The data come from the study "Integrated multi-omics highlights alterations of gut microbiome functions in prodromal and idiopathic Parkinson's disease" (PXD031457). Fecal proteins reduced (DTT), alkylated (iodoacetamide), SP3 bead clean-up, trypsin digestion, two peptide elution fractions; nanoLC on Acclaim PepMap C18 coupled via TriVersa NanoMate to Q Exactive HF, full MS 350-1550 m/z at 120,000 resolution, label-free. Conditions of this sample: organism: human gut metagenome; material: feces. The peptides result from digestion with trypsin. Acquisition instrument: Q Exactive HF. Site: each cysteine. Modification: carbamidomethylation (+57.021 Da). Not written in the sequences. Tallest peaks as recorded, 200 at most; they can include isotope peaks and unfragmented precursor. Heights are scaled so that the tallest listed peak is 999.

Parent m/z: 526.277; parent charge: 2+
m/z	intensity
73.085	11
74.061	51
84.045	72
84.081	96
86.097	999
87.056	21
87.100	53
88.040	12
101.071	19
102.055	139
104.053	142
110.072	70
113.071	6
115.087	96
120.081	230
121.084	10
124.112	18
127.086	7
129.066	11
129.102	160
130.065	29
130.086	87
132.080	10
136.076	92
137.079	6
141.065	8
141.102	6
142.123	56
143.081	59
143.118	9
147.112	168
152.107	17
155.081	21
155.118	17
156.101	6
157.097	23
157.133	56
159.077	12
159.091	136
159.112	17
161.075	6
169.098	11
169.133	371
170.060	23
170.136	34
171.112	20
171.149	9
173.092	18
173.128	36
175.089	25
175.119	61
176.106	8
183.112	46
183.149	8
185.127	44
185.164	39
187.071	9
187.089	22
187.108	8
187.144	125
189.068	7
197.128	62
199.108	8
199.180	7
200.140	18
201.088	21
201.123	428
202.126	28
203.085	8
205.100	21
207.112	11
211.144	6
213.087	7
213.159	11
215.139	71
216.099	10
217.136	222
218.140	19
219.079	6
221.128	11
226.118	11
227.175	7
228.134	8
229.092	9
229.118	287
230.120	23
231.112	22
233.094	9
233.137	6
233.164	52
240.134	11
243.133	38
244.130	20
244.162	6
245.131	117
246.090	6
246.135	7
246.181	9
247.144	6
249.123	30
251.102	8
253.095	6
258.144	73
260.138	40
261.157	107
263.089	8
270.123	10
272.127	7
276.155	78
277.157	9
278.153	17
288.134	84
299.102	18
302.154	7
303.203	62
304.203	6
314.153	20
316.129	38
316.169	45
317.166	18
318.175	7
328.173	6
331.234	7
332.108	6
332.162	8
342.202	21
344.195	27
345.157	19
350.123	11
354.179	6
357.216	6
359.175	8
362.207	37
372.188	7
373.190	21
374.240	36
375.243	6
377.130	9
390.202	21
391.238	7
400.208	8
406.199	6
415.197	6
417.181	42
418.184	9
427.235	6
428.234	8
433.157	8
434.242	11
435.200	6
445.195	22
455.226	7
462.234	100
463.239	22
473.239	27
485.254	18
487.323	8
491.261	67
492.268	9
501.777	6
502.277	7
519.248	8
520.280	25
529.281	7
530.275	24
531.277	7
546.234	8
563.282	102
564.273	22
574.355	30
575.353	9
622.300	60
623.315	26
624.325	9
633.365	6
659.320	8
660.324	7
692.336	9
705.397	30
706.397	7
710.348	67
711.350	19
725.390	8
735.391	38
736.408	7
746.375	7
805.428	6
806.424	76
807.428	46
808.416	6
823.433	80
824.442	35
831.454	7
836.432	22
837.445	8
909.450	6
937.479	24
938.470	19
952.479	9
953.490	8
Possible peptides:
* VELFTWEK (confident, 99%)
Modified residues: none; Theoretical neutral mass: 1050.5386 Da; Cleavages seen: 7 of 7; Observed mass: 1050.539 Da; Residues the ladder does not order: none
Annotation: {"86.097": "L/I immonium", "201.123": "a2", "229.118": "b2", "120.081": "F immonium", "147.112": "y1", "129.102": "y1-H2O", "102.055": "E immonium", "159.091": "W immonium", "261.157": "internal LF", "563.282": "y4", "462.234": "y3", "84.081": "K-NH3 immonium", "130.086": "y1-NH3", "288.134": "internal TW", "823.433": "y6", "276.155": "y2", "258.144": "y2-H2O", "84.045": "E-H2O immonium", "215.139": "internal EL-CO", "710.348": "y5", "87.100": "L/I immonium M+1", "233.164": "internal LF-CO", "74.061": "T immonium", "260.138": "internal TW-CO", "316.129": "internal WE", "243.133": "internal EL", "362.207": "internal LFT", "824.442": "y6 M+1", "249.123": "internal FT", "202.126": "a2 M+1", "344.195": "internal LFT-H2O", "230.120": "b2 M+1", "463.239": "y3 M+1", "231.112": "internal FT-H2O", "342.202": "b3", "390.202": "internal ELF", "711.350": "y5 M+1", "221.128": "internal FT-CO", "121.084": "F immonium M+1", "270.123": "internal TW-H2O", "277.157": "y2 M+1", "952.479": "y7", "692.336": "y5-H2O", "953.490": "y7 M+1", "372.188": "internal ELF-H2O", "805.428": "y6-H2O", "435.200": "internal FTW"}